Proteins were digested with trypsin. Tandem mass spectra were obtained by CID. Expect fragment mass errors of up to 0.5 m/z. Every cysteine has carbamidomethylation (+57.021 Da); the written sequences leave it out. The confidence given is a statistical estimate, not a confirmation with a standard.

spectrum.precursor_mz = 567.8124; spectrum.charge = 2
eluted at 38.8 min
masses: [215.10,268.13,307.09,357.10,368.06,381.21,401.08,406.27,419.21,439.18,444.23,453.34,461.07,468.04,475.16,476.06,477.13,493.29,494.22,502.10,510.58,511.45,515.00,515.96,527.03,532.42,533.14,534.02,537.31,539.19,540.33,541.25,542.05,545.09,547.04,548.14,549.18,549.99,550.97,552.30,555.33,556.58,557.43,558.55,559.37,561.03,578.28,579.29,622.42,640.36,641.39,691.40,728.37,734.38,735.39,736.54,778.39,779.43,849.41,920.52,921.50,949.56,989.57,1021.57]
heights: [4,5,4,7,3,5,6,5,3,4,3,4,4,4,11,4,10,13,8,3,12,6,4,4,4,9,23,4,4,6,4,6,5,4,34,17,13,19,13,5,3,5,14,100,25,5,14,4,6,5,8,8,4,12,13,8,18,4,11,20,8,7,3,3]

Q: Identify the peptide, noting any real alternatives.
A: LTAASITAVCK - high, 99%

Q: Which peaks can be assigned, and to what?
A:
b2	215.10
b3-H2O	268.13
y2	307.09
y3	406.27
b5	444.23
y4	477.13
b6	557.43
precursor-H2O^2	558.55
y5	578.28
y5 iso1	579.29
b7-H2O	640.36
y6	691.40
y7	778.39
y7 iso1	779.43
y8	849.41
y9	920.52
y9 iso1	921.50
y10	1021.57

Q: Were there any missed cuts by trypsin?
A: No, none.

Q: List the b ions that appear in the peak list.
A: b2, b5 and b6.